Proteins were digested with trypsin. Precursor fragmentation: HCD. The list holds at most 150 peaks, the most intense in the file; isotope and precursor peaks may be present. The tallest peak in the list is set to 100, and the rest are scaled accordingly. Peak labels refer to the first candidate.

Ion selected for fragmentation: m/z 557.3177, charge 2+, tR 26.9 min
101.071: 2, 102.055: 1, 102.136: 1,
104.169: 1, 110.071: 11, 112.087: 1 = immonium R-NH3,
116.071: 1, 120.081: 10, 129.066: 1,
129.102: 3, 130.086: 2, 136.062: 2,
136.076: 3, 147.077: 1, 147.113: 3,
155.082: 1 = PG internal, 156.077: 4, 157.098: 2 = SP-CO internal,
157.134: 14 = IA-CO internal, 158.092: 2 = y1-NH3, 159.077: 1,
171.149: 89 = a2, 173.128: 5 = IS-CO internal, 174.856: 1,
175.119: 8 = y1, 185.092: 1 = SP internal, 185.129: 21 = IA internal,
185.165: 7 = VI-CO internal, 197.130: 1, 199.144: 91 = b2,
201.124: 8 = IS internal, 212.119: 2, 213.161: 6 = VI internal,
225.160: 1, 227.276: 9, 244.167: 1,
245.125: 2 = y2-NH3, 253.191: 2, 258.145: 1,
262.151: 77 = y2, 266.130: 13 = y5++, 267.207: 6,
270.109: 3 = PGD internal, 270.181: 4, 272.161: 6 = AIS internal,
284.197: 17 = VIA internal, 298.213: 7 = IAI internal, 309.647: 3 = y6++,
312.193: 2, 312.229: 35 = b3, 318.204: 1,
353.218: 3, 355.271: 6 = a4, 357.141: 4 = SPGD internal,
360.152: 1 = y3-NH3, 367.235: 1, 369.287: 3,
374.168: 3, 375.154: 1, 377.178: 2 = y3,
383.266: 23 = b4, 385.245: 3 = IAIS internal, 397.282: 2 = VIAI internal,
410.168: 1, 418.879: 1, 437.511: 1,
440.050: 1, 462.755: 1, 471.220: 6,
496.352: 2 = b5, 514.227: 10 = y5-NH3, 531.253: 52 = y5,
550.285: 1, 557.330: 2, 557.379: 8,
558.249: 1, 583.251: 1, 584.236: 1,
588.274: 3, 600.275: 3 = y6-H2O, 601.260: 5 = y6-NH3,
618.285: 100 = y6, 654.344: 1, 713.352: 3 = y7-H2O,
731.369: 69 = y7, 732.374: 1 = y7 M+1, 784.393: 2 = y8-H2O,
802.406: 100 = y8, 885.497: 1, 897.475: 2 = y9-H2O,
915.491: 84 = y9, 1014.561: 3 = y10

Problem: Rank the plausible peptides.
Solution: VVIAISPGDSR
Est. probability: 0.99

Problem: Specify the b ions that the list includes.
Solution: b2, b3, b4 and b5.

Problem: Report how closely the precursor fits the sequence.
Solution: The m/z calculates to 557.3168, so the error is +1.7 ppm.

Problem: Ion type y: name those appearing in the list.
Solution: y1, y2, y3, y5, y6, y7, y8, y9 and y10.